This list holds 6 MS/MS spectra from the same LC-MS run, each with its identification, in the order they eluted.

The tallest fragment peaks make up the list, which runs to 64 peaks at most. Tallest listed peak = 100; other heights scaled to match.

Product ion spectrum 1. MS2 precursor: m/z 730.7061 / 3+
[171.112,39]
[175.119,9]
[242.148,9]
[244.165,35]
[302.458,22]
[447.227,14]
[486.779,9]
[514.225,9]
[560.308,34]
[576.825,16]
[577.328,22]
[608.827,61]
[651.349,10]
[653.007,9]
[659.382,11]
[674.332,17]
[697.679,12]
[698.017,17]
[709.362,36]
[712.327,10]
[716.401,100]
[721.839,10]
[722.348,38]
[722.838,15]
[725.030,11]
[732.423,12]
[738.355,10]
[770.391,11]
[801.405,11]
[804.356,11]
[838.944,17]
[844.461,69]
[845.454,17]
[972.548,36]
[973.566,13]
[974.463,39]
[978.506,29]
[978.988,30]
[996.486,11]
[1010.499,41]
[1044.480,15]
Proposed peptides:
1. VAGGNDKQGFPM[Oxidation]KQGVLTNGR [0.99]
Molecular formula: C92H152N30O30S; Mass error: -2.1 ppm; Protein match: 40S ribosomal protein S6 (100118087, A0A7M7G153)
Ions assigned:
[171.112,39] (b(2))
[175.119,9] (y(1))
[242.148,9] (unknown)
[244.165,35] (unknown)
[302.458,22] (unknown)
[447.227,14] (y(4))
[486.779,9] (y(9)++)
[514.225,9] (b(6))
[560.308,34] (y(5))
[576.825,16] (y(11)-CH4SO++)
[577.328,22] (y(11)-CH4SO++ isotope)
[608.827,61] (y(11)++)
[651.349,10] (unknown)
[653.007,9] (unknown)
[659.382,11] (y(6))
[674.332,17] (unknown)
[697.679,12] (y(20)+++)
[698.017,17] (y(20)+++ isotope)
[709.362,36] (unknown)
[712.327,10] (unknown)
[716.401,100] (y(7))
[721.839,10] (unknown)
[722.348,38] (unknown)
[722.838,15] (unknown)
[725.030,11] (precursor-NH3+++)
[732.423,12] (unknown)
[738.355,10] (unknown)
[770.391,11] (b(8))
[801.405,11] (unknown)
[804.356,11] (unknown)
[838.944,17] (y(15)++)
[844.461,69] (y(8))
[845.454,17] (unknown)
[972.548,36] (y(9))
[973.566,13] (unknown)
[974.463,39] (b(10))
[978.506,29] (y(19)-CH4SO++)
[978.988,30] (unknown)
[996.486,11] (unknown)
[1010.499,41] (y(19)++)
[1044.480,15] (unknown)

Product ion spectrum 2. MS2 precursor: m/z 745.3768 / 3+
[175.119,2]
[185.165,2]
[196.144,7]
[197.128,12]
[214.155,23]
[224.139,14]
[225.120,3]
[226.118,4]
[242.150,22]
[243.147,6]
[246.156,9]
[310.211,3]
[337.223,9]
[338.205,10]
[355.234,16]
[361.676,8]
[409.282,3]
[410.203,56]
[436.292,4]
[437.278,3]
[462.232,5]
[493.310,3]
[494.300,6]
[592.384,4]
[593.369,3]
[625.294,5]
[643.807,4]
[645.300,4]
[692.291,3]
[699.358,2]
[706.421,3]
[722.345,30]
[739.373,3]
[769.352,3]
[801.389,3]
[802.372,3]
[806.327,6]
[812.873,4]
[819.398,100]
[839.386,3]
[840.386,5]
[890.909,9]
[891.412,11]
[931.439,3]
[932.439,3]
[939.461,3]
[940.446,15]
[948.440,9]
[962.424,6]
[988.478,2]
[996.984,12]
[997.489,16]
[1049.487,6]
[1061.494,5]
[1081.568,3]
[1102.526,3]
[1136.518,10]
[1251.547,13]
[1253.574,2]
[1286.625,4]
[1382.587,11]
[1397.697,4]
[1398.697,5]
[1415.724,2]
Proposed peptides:
1. QLIVGVNKMDSTEPPYSEAR [0.99]
Molecular formula: C96H156N26O33S; Mass error: +1.6 ppm
Ions assigned:
[175.119,2] (y(1))
[185.165,2] (unknown)
[196.144,7] (unknown)
[197.128,12] (unknown)
[214.155,23] (a(2))
[224.139,14] (b(2)-H2O)
[225.120,3] (b(2)-NH3)
[226.118,4] (unknown)
[242.150,22] (b(2))
[243.147,6] (internal NK)
[246.156,9] (y(2))
[310.211,3] (unknown)
[337.223,9] (b(3)-H2O)
[338.205,10] (b(3)-NH3)
[355.234,16] (b(3))
[361.676,8] (y(6)++)
[409.282,3] (unknown)
[410.203,56] (y(7)++)
[436.292,4] (b(4)-H2O)
[437.278,3] (b(4)-NH3)
[462.232,5] (y(4))
[493.310,3] (b(5)-H2O)
[494.300,6] (b(5)-NH3)
[592.384,4] (b(6)-H2O)
[593.369,3] (b(6)-NH3)
[625.294,5] (y(5))
[643.807,4] (unknown)
[645.300,4] (unknown)
[692.291,3] (unknown)
[699.358,2] (b(13)-H2O++)
[706.421,3] (b(7)-H2O)
[722.345,30] (y(6))
[739.373,3] (precursor-H2O+++)
[769.352,3] (unknown)
[801.389,3] (y(7)-H2O)
[802.372,3] (y(7)-NH3)
[806.327,6] (unknown)
[812.873,4] (y(14)++)
[819.398,100] (y(7))
[839.386,3] (unknown)
[840.386,5] (unknown)
[890.909,9] (y(16)++)
[891.412,11] (y(16)++ isotope)
[931.439,3] (y(17)-H2O++)
[932.439,3] (unknown)
[939.461,3] (unknown)
[940.446,15] (y(17)++)
[948.440,9] (y(8))
[962.424,6] (unknown)
[988.478,2] (y(18)-NH3++)
[996.984,12] (y(18)++)
[997.489,16] (y(18)++ isotope)
[1049.487,6] (y(9))
[1061.494,5] (unknown)
[1081.568,3] (b(10)-NH3)
[1102.526,3] (unknown)
[1136.518,10] (y(10))
[1251.547,13] (y(11))
[1253.574,2] (unknown)
[1286.625,4] (unknown)
[1382.587,11] (y(12))
[1397.697,4] (b(13)-H2O)
[1398.697,5] (b(13)-NH3)
[1415.724,2] (b(13))

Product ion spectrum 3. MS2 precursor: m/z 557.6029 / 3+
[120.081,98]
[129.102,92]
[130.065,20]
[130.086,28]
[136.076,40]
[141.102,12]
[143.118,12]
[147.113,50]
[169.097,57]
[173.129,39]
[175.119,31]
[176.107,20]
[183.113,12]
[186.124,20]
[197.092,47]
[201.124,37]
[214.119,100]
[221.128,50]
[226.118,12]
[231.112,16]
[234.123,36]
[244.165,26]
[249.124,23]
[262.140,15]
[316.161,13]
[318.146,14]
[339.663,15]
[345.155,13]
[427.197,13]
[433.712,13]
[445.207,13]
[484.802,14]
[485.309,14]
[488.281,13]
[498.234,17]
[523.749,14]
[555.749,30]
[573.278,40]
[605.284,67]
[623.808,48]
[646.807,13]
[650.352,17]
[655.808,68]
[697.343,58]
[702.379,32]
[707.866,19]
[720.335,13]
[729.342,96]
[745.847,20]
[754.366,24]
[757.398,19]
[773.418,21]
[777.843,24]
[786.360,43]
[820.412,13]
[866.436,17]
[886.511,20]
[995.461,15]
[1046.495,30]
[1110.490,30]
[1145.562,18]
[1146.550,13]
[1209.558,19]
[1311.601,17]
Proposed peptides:
1. VNFTVDEIRGMM[Oxidation]DK [0.90]
2. VNFTVDEIRGM[Oxidation]MDK [0.05]
These differ only in where the modification sits.
Molecular formula: C70H115N19O24S2; Mass error: +3.9 ppm; Protein match: Tr-type G domain-containing protein (A0A7M7G7I0)
Ions assigned, assuming the first:
[120.081,98] (imm F)
[129.102,92] (y(1)-H2O)
[130.065,20] (unknown)
[130.086,28] (y(1)-NH3)
[136.076,40] (unknown)
[141.102,12] (unknown)
[143.118,12] (unknown)
[147.113,50] (y(1))
[169.097,57] (unknown)
[173.129,39] (internal TV-CO)
[175.119,31] (unknown)
[176.107,20] (unknown)
[183.113,12] (internal TV-H2O)
[186.124,20] (a(2))
[197.092,47] (b(2)-NH3)
[201.124,37] (internal TV)
[214.119,100] (b(2))
[221.128,50] (internal FT-CO)
[226.118,12] (unknown)
[231.112,16] (internal FT-H2O)
[234.123,36] (unknown)
[244.165,26] (unknown)
[249.124,23] (internal FT)
[262.140,15] (y(2))
[316.161,13] (unknown)
[318.146,14] (unknown)
[339.663,15] (unknown)
[345.155,13] (unknown)
[427.197,13] (unknown)
[433.712,13] (y(7)++)
[445.207,13] (b(4)-NH3)
[484.802,14] (unknown)
[485.309,14] (unknown)
[488.281,13] (unknown)
[498.234,17] (y(8)++)
[523.749,14] (y(9)-CH4SO++)
[555.749,30] (y(9)++)
[573.278,40] (unknown)
[605.284,67] (y(10)++)
[623.808,48] (y(11)-CH4SO++)
[646.807,13] (y(11)-H2O++)
[650.352,17] (unknown)
[655.808,68] (y(11)++)
[697.343,58] (y(12)-CH4SO++)
[702.379,32] (unknown)
[707.866,19] (unknown)
[720.335,13] (y(12)-H2O++)
[729.342,96] (y(12)++)
[745.847,20] (unknown)
[754.366,24] (y(13)-CH4SO++)
[757.398,19] (unknown)
[773.418,21] (unknown)
[777.843,24] (y(13)-NH3++)
[786.360,43] (y(13)++)
[820.412,13] (unknown)
[866.436,17] (unknown)
[886.511,20] (unknown)
[995.461,15] (y(8))
[1046.495,30] (y(9)-CH4SO)
[1110.490,30] (y(9))
[1145.562,18] (y(10)-CH4SO)
[1146.550,13] (unknown)
[1209.558,19] (y(10))
[1311.601,17] (unknown)

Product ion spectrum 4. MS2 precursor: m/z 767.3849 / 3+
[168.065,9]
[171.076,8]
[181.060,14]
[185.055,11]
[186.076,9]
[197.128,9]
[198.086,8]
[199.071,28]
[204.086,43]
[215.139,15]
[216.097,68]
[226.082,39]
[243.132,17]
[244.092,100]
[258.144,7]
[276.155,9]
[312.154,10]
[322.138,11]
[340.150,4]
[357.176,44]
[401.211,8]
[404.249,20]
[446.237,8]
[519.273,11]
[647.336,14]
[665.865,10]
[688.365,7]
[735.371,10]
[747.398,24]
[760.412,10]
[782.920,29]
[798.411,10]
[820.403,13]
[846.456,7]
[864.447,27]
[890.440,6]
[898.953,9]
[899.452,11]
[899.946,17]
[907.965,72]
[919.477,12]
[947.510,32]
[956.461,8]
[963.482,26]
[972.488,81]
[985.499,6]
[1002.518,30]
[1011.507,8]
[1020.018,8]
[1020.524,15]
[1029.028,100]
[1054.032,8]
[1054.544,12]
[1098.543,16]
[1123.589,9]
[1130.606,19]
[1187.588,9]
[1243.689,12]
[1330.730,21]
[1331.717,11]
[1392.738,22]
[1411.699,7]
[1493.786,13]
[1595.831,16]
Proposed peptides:
1. NELESYAYSLKNQLQDKEK [0.99]
Molecular formula: C100H158N26O36; Mass error: -0.1 ppm; Protein match: Delta-aminolevulinic acid dehydratase (100120866, A0A7M7G5S9)
Ions assigned:
[168.065,9] (unknown)
[171.076,8] (unknown)
[181.060,14] (unknown)
[185.055,11] (unknown)
[186.076,9] (unknown)
[197.128,9] (unknown)
[198.086,8] (unknown)
[199.071,28] (unknown)
[204.086,43] (unknown)
[215.139,15] (internal EL-CO)
[216.097,68] (a(2))
[226.082,39] (b(2)-H2O)
[243.132,17] (internal EL)
[244.092,100] (b(2))
[258.144,7] (y(2)-H2O)
[276.155,9] (y(2))
[312.154,10] (unknown)
[322.138,11] (internal SYA)
[340.150,4] (b(3)-NH3)
[357.176,44] (b(3))
[401.211,8] (unknown)
[404.249,20] (y(3))
[446.237,8] (unknown)
[519.273,11] (y(4))
[647.336,14] (y(5))
[665.865,10] (y(11)++)
[688.365,7] (unknown)
[735.371,10] (unknown)
[747.398,24] (y(12)++)
[760.412,10] (y(6))
[782.920,29] (y(13)++)
[798.411,10] (unknown)
[820.403,13] (unknown)
[846.456,7] (unknown)
[864.447,27] (y(14)++)
[890.440,6] (unknown)
[898.953,9] (y(15)-H2O++)
[899.452,11] (y(15)-NH3++)
[899.946,17] (y(15)-NH3++ isotope)
[907.965,72] (y(15)++)
[919.477,12] (unknown)
[947.510,32] (unknown)
[956.461,8] (unknown)
[963.482,26] (y(16)-H2O++)
[972.488,81] (y(16)++)
[985.499,6] (y(8)-NH3)
[1002.518,30] (y(8))
[1011.507,8] (unknown)
[1020.018,8] (y(17)-H2O++)
[1020.524,15] (y(17)-NH3++)
[1029.028,100] (y(17)++)
[1054.032,8] (unknown)
[1054.544,12] (unknown)
[1098.543,16] (unknown)
[1123.589,9] (unknown)
[1130.606,19] (y(9))
[1187.588,9] (unknown)
[1243.689,12] (y(10))
[1330.730,21] (y(11))
[1331.717,11] (unknown)
[1392.738,22] (unknown)
[1411.699,7] (unknown)
[1493.786,13] (y(12))
[1595.831,16] (unknown)

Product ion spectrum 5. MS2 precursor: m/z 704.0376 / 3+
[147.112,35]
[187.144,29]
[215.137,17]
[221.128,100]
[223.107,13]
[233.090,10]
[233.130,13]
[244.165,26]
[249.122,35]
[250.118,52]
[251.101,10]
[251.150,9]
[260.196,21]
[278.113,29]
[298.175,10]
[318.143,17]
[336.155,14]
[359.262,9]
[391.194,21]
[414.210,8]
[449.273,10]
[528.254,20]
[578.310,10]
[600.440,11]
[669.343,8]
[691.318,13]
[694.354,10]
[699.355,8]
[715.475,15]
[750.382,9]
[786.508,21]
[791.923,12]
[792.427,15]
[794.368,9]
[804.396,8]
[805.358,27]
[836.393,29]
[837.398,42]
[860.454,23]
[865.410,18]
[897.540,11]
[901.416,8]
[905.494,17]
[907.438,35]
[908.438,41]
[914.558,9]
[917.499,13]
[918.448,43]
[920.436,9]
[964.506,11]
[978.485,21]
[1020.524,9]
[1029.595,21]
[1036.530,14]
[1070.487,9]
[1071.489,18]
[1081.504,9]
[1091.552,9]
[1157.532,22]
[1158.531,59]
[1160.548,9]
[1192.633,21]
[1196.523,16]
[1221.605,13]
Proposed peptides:
1. NYLHYNLYDQADKLVLK [0.99]
Molecular formula: C98H148N24O28; Mass error: +0.7 ppm; Protein match: PCI domain-containing protein (100114055, A0A7M7G7B9)
Ions assigned:
[147.112,35] (y(1))
[187.144,29] (unknown)
[215.137,17] (unknown)
[221.128,100] (unknown)
[223.107,13] (unknown)
[233.090,10] (unknown)
[233.130,13] (unknown)
[244.165,26] (unknown)
[249.122,35] (unknown)
[250.118,52] (a(2))
[251.101,10] (unknown)
[251.150,9] (unknown)
[260.196,21] (y(2))
[278.113,29] (b(2))
[298.175,10] (unknown)
[318.143,17] (unknown)
[336.155,14] (unknown)
[359.262,9] (y(3))
[391.194,21] (b(3))
[414.210,8] (internal YLH)
[449.273,10] (y(8)-NH3++)
[528.254,20] (b(4))
[578.310,10] (unknown)
[600.440,11] (y(5))
[669.343,8] (unknown)
[691.318,13] (b(5))
[694.354,10] (unknown)
[699.355,8] (unknown)
[715.475,15] (y(6))
[750.382,9] (unknown)
[786.508,21] (y(7))
[791.923,12] (y(13)++)
[792.427,15] (y(13)++ isotope)
[794.368,9] (unknown)
[804.396,8] (unknown)
[805.358,27] (b(6))
[836.393,29] (unknown)
[837.398,42] (unknown)
[860.454,23] (y(14)++)
[865.410,18] (unknown)
[897.540,11] (y(8)-NH3)
[901.416,8] (b(7)-NH3)
[905.494,17] (unknown)
[907.438,35] (unknown)
[908.438,41] (unknown)
[914.558,9] (y(8))
[917.499,13] (unknown)
[918.448,43] (b(7))
[920.436,9] (unknown)
[964.506,11] (unknown)
[978.485,21] (unknown)
[1020.524,9] (unknown)
[1029.595,21] (y(9))
[1036.530,14] (unknown)
[1070.487,9] (unknown)
[1071.489,18] (unknown)
[1081.504,9] (b(8))
[1091.552,9] (unknown)
[1157.532,22] (unknown)
[1158.531,59] (unknown)
[1160.548,9] (unknown)
[1192.633,21] (unknown)
[1196.523,16] (b(9))
[1221.605,13] (unknown)

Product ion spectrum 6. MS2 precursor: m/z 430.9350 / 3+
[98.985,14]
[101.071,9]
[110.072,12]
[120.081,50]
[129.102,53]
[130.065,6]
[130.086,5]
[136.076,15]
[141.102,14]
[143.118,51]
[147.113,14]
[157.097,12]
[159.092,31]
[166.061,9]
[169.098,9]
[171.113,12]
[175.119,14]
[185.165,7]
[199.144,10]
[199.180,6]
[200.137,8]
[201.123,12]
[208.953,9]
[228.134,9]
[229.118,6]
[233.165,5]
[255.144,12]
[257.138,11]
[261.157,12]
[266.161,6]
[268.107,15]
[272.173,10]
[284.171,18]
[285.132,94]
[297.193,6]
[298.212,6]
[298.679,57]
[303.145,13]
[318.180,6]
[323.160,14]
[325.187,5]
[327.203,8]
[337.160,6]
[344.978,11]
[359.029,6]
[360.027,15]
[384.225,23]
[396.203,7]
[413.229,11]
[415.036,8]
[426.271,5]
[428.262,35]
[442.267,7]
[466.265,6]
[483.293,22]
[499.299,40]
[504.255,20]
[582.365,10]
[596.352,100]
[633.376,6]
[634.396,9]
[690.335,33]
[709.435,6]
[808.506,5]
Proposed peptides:
1. GVQVVVIPAGVPR [0.99]
Molecular formula: C59H103N17O15; Mass error: +0.9 ppm; Protein match: Malate dehydrogenase (A0A7M7Q803)
Ions assigned:
[98.985,14] (unknown)
[101.071,9] (imm Q)
[110.072,12] (unknown)
[120.081,50] (unknown)
[129.102,53] (a(2))
[130.065,6] (unknown)
[130.086,5] (unknown)
[136.076,15] (unknown)
[141.102,14] (unknown)
[143.118,51] (unknown)
[147.113,14] (unknown)
[157.097,12] (b(2))
[159.092,31] (unknown)
[166.061,9] (unknown)
[169.098,9] (unknown)
[171.113,12] (unknown)
[175.119,14] (y(1))
[185.165,7] (unknown)
[199.144,10] (unknown)
[199.180,6] (unknown)
[200.137,8] (unknown)
[201.123,12] (unknown)
[208.953,9] (unknown)
[228.134,9] (internal AGV)
[229.118,6] (unknown)
[233.165,5] (unknown)
[255.144,12] (y(2)-NH3)
[257.138,11] (unknown)
[261.157,12] (unknown)
[266.161,6] (unknown)
[268.107,15] (unknown)
[272.173,10] (y(2))
[284.171,18] (unknown)
[285.132,94] (unknown)
[297.193,6] (unknown)
[298.212,6] (internal VVV)
[298.679,57] (y(6)++)
[303.145,13] (unknown)
[318.180,6] (unknown)
[323.160,14] (unknown)
[325.187,5] (internal PAGV)
[327.203,8] (internal VQV)
[337.160,6] (unknown)
[344.978,11] (unknown)
[359.029,6] (unknown)
[360.027,15] (unknown)
[384.225,23] (b(4))
[396.203,7] (unknown)
[413.229,11] (unknown)
[415.036,8] (unknown)
[426.271,5] (internal VQVV)
[428.262,35] (y(4))
[442.267,7] (unknown)
[466.265,6] (b(5)-NH3)
[483.293,22] (b(5))
[499.299,40] (y(5))
[504.255,20] (unknown)
[582.365,10] (b(6))
[596.352,100] (y(6))
[633.376,6] (unknown)
[634.396,9] (unknown)
[690.335,33] (unknown)
[709.435,6] (y(7))
[808.506,5] (y(8))

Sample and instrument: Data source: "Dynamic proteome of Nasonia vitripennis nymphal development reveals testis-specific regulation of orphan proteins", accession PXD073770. The sample comes from Nasonia vitripennis. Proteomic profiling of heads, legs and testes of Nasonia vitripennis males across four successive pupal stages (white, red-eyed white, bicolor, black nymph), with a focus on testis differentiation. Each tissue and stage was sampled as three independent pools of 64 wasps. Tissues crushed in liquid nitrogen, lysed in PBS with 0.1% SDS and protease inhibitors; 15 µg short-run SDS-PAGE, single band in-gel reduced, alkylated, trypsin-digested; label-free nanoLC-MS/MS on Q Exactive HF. Digestion was done with trypsin. The spectra were recorded on Q Exactive HF.